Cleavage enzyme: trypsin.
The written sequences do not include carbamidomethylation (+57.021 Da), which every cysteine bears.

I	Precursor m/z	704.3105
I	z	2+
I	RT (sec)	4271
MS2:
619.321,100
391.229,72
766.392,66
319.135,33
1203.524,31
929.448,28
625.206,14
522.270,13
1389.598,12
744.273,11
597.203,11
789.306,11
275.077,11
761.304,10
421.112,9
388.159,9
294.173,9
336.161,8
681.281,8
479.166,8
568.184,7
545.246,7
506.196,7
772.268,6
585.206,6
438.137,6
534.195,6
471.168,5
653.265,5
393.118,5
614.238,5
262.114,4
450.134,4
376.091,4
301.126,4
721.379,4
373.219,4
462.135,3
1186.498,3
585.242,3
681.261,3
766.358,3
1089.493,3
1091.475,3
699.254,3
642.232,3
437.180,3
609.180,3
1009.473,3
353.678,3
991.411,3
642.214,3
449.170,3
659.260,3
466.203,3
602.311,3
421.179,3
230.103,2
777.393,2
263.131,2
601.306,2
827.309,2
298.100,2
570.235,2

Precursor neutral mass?
1406.606 Da [(m/z − 1.00728) × 2].

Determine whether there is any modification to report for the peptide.
Nope.

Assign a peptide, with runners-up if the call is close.
- GFNCYFPMPFK, probability 0.99

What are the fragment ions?
ion	m/z
internal NC	275.077
y2	294.173
b3-H2O	301.126
b3	319.135
y3-H2O	373.219
y3	391.229
b4-NH3	462.135
internal CYF	471.168
b4	479.166
y4	522.270
y8²⁺	545.246
internal FNCY	585.206
y5-NH3	602.311
a5	614.238
y5	619.321
b5-NH3	625.206
b5	642.232
a6	761.304
y6	766.392
b6-NH3	772.268
b6	789.306
y7	929.448
y8	1089.493
y9-NH3	1186.498
y9	1203.524